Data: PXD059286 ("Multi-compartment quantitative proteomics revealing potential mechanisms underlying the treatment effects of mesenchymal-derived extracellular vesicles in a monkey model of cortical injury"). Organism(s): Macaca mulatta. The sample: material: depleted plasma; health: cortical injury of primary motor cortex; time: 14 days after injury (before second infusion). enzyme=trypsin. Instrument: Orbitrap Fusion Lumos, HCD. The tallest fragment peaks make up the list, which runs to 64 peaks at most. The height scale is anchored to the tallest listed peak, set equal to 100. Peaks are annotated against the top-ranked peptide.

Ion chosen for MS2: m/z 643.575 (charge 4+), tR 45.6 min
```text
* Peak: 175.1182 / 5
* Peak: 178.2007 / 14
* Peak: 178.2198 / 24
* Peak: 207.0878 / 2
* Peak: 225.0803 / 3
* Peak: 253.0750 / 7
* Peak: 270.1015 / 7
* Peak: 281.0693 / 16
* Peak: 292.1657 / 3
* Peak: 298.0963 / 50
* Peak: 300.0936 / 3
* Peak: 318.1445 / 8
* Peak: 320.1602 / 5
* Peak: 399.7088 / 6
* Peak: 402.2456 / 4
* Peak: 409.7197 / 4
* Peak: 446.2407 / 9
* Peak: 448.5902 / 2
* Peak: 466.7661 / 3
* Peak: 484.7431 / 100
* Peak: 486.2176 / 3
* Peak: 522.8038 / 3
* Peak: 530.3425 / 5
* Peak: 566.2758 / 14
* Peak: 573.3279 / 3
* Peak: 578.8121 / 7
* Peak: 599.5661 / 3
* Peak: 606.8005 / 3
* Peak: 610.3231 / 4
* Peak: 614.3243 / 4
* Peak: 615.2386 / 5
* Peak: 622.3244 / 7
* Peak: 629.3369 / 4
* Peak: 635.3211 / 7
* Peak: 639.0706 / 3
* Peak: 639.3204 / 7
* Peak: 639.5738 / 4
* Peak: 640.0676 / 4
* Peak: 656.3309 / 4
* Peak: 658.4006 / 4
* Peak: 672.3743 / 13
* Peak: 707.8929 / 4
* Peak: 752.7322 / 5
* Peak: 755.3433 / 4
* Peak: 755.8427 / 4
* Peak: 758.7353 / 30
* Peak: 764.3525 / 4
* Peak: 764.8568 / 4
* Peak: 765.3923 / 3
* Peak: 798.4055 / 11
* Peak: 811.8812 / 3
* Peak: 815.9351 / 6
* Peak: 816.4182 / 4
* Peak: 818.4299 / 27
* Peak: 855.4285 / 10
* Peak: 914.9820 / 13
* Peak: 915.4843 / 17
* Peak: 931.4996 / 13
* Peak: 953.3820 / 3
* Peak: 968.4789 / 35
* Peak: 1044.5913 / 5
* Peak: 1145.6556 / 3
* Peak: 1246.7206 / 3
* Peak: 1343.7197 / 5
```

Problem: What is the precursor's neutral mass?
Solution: Multiplying (m/z − 1.00728) by 4 gives a neutral mass of 2570.271 Da.

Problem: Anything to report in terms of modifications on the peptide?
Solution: Yes, this peptide has carbamidomethylation on C1 and carbamidomethylation on C17.

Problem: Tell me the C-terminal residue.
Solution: R (arginine).

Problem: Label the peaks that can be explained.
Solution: [(175.1182, "y1+"), (402.2456, "y3+"), (530.3425, "y4+"), (658.4006, "y5+"), (818.4299, "y6+"), (409.7197, "y6++"), (931.4996, "y7+"), (1044.5913, "y8+"), (522.8038, "y8++"), (1145.6556, "y9+"), (573.3279, "y9++"), (672.3743, "y11++"), (448.5902, "y11+++"), (707.8929, "y12++"), (815.9351, "y14++"), (914.9820, "y16++"), (610.3231, "y16+++"), (758.7353, "y20+++"), (298.0963, "b2+"), (615.2386, "b5+"), (764.3525, "b14++"), (755.3433, "b14-H2O++"), (755.8427, "b14-NH3++"), (811.8812, "b15-H2O++"), (270.1015, "a2+"), (639.0706, "prec-H2O++++"), (639.3204, "prec-NH3++++"), (318.1445, "internal PGY"), (446.2407, "internal PGYK"), (486.2176, "internal PTTDA"), (639.5738, "prec-NH3++++ iso1"), (764.8568, "b14++ iso1"), (915.4843, "y16++ iso1")]

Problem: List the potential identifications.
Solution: C[Carbamidomethyl]HPGYKPTTDAPTTLIC[Carbamidomethyl]QKNLR
Estimated probability: 99%

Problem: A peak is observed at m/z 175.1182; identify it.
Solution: That's y1+ at m/z 175.1182, in other words the last residue (R), charge 1+.

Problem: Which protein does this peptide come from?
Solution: C4b-binding protein alpha chain (EGK_01711, G7MEQ0), residues 405 to 426 (shared; other genes: 1).

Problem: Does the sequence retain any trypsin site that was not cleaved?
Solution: Cleavage did not occur after K19; the total is 1.

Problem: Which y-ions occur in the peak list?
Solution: y1, y3, y4, y5, y6, y7, y8, y9, y11, y12, y14, y16 and y20.